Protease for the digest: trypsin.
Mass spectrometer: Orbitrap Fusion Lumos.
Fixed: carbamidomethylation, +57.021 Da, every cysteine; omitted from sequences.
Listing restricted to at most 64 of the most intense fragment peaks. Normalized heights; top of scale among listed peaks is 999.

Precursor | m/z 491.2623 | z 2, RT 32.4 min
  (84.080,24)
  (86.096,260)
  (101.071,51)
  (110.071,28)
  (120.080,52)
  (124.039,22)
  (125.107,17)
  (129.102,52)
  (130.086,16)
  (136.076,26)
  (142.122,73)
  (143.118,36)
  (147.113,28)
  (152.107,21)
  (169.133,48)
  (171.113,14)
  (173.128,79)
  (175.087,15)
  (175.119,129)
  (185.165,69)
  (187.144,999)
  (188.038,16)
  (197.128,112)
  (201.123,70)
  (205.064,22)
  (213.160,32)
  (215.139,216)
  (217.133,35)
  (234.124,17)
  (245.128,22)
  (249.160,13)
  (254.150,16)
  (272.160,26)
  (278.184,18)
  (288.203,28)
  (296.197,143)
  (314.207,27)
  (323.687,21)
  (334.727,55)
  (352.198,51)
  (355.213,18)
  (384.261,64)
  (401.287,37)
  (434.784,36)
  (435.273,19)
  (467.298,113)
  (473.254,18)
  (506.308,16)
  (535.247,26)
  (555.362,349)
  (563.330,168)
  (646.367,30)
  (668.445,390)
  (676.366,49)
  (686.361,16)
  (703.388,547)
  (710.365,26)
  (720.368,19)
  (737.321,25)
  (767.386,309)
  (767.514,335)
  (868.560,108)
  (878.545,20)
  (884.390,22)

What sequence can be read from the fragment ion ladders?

Precursor m/z = 491.2623, charge = 2+, neutral mass = 980.510 Da.

y series, C-terminal residue first, counted from water plus a proton (19.018):
y1 175.119: +156.101 = R
y2 288.203: +113.084 = L/I
y3 435.273: +147.070 = F
y4 506.308: +71.035 = A
y5 563.330: +57.022 = G
y6 710.365: +147.035 = M(+15.99)
y7 767.386: +57.021 = G
Subtract the last y ion from the whole peptide (MH+): 214.13 = a gap that may be L/I + T (this step gives no order)

b ions in order from the N-terminus, measured from a proton (1.007):
b2 215.139: +214.132 = a gap that may be L/I + T (this step gives no order)
b3 272.160: +57.021 = G

So far the sequence reads [214.132 Da]GM[+15.9949]GAFLR, with masses in place of the unread parts. L stands for leucine or isoleucine, which have the same mass.

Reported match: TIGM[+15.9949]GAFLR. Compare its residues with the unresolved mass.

Gap 214.132 -> TI (214.132)
Total: 980.511 Da calculated, 980.510 Da from the precursor.

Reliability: almost certain, 99%
Fragment matches: [(187.14, "a2"), (703.39, "y7-CH4SO"), (767.39, "y7"), (86.10, "imm(L/I)"), (215.14, "b2"), (563.33, "y5"), (175.12, "y1"), (197.13, "b2-H2O"), (120.08, "imm(F)"), (143.12, "IG-CO internal"), (646.37, "y6-CH4SO"), (288.20, "y2"), (710.37, "y6"), (272.16, "b3"), (205.06, "GM[+15.9949] internal"), (435.27, "y3"), (506.31, "y4"), (254.15, "b3-H2O"), (171.11, "IG internal")]